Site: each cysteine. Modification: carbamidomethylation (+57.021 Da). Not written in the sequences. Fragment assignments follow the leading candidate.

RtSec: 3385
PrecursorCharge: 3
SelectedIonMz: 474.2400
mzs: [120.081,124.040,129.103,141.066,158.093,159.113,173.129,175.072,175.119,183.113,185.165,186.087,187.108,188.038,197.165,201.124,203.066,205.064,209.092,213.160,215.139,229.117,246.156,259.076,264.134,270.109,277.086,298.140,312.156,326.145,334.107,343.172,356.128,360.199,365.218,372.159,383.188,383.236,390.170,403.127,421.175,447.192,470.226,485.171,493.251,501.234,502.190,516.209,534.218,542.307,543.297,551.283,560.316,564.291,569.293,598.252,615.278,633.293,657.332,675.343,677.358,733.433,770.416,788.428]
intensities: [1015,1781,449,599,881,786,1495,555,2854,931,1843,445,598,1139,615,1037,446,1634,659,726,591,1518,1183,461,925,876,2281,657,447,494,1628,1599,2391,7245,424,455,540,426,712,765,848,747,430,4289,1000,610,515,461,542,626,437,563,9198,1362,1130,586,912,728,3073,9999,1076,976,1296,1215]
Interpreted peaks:
175.12	y1
246.16	y2
360.20	y3
560.32	y5
675.34	y6
788.43	y7
205.06	b2
334.11	b3
447.19	b4
534.22	b5
633.29	b6
158.09	y1-NH3
343.17	y3-NH3
542.31	y5-H2O
657.33	y6-H2O
770.42	y7-H2O
141.07	b2-CH4SO
270.11	b3-CH4SO
470.23	b5-CH4SO
516.21	b5-H2O
569.29	b6-CH4SO
615.28	b6-H2O
159.11	internal SV-CO
173.13	internal LS-CO
175.07	internal DS-CO
183.11	internal LS-H2O
185.17	internal VL-CO
186.09	internal NA
187.11	internal SV
201.12	internal LS
203.07	internal DS
213.16	internal VL
229.12	internal LD
259.08	internal M(+15.99)E-H2O
277.09	internal M(+15.99)E
372.16	internal M(+15.99)EL-H2O
390.17	internal M(+15.99)EL
Ranked matches:
* GM(+15.99)ELSVLDSLNAR - very strong, 99%
Calculated mass: 1419.7028 Da; Mass error: -3.2 ppm; Intensity explained: 71%; Species: Homo sapiens

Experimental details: The sample was sourced from Homo sapiens. Protease for the digest: trypsin. Fragmented using HCD.